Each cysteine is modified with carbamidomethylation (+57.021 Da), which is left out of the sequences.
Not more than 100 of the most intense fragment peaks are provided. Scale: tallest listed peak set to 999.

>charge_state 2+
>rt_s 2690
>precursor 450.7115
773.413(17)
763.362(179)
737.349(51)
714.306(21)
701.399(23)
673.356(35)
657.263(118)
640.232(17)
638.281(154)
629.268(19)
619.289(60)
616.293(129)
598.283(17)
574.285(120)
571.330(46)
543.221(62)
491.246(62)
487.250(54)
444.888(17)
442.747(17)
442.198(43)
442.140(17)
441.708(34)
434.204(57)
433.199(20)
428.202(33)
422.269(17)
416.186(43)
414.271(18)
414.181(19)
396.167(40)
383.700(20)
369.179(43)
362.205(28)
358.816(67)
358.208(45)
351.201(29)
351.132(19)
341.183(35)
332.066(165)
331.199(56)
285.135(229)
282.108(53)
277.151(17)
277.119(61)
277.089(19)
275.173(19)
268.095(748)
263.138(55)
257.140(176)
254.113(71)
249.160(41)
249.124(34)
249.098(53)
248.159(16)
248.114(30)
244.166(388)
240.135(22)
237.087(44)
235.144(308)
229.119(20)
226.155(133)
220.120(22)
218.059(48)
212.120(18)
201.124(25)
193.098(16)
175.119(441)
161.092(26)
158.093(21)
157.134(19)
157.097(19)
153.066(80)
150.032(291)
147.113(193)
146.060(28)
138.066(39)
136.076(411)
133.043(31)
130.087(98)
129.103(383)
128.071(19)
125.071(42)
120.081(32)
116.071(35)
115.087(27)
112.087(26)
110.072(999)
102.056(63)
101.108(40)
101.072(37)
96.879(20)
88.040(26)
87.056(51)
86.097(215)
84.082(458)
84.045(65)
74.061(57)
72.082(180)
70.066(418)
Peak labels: Imm-P 70.066, Imm-E-H2O 84.045, Imm-K-NH3 84.082, Imm-N 87.056, Imm-K 101.108, Imm-E 102.056, Imm-H 110.072, Imm-F 120.081, y1-H2O 129.103, y1-NH3 130.087, y1 147.113, y2-H2O 226.155, y2 244.166, a2 257.140, b2 285.135, y3-NH3 341.183, y3 358.208, b3-H2O 396.167, b3 414.181, precursor-H2O(2+) 441.708, precursor-NH3(2+) 442.198, y4 487.250, b4 543.221, y5-H2O 598.283, y5 616.293, a5 629.268, b5-NH3 640.232, b5 657.263, y6 763.362
Top candidate: HFEENPK (90%)
Molecular formula: C40H57N11O13
Monoisotopic mass: 899.4137 Da
Mass error: -5.9 ppm
Explained intensity: 47%
Bond coverage: 6 of 6
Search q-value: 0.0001
Protein match: ATP-dependent RNA helicase DBP9 (DBP9, Q06218)
Order not fixed by the main ion series: none

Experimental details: The sample analysed here came from Saccharomyces cerevisiae. Experimental condition: treatment: anti-FLAG pull-down (bait Xrn1-FLAG); extract: SDS-PAGE in-gel tryptic digest. Protease for the digest: trypsin. Acquired on Q Exactive with HCD.